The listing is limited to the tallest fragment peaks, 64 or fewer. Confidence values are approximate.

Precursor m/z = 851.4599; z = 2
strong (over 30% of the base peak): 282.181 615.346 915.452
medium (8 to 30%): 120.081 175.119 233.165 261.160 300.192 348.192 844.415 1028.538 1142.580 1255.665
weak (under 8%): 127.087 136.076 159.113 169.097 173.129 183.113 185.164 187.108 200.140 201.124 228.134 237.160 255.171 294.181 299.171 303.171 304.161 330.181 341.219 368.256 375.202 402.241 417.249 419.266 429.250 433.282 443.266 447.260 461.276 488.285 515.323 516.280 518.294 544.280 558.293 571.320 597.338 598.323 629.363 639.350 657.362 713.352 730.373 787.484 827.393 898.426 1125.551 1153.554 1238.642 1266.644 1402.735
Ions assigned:
175.119 → y1 +R
304.161 → y2 +E
417.249 → y3 +I
518.294 → y4 +T
615.346 → y5 +P
730.373 → y6 +D
844.415 → y7 +N
915.452 → y8 +A
1028.538 → y9 +L
1142.580 → y10 +N
1255.665 → y11 +L
1402.735 → y12 +F
187.108 → b2 +VS
300.192 → b3 +L
447.260 → b4 +F
597.338 → y5-H2O
598.323 → y5-NH3
713.352 → y6-NH3
827.393 → y7-NH3
898.426 → y8-NH3
1125.551 → y10-NH3
1238.642 → y11-NH3
169.097 → b2-H2O
282.181 → b3-H2O
429.250 → b4-H2O
657.362 → b6-NH3
159.113 → a2
419.266 → a4
173.129 → internal-SL-CO
183.113 → internal-SL-H2O
200.140 → internal-LN-CO
201.124 → internal-SL
228.134 → internal-LN
233.165 → internal-LF-CO
261.160 → internal-LF
299.171 → internal-NLA
330.181 → internal-SLF-H2O
341.219 → internal-LNL
348.192 → internal-SLF
375.202 → internal-FLN
461.276 → internal-SLFL
488.285 → internal-LFLN
120.081 → immonium F
Proposed peptides:
1) VSLFLNLANDPTIER	0.99
Formula: C76H124N20O24; Precursor error: -2.6 ppm; Intensity explained: 91%; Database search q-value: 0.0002; Protein: Vacuolar proton pump subunit B (PTSG_07986, F2UGX4); Position in protein: 240-254; Protein's organism: Salpingoeca rosetta; Observed mass: 1700.905 Da

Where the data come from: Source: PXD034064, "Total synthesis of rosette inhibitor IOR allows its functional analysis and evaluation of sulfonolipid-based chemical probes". The study examines the function and protein binding partners of the bacterial sulfonolipid IOR-1A, an inhibitor of rosette formation in the choanoflagellate Salpingoeca rosetta. Synthetic photoaffinity IOR probes were applied to live cells or lysates of S. rosetta and of the bacteria Algoriphagus machipongonensis and Echinicola pacifica. After UV crosslinking, probe-bound proteins were enriched and identified by chemical proteomics. Peptides were generated by digestion with trypsin.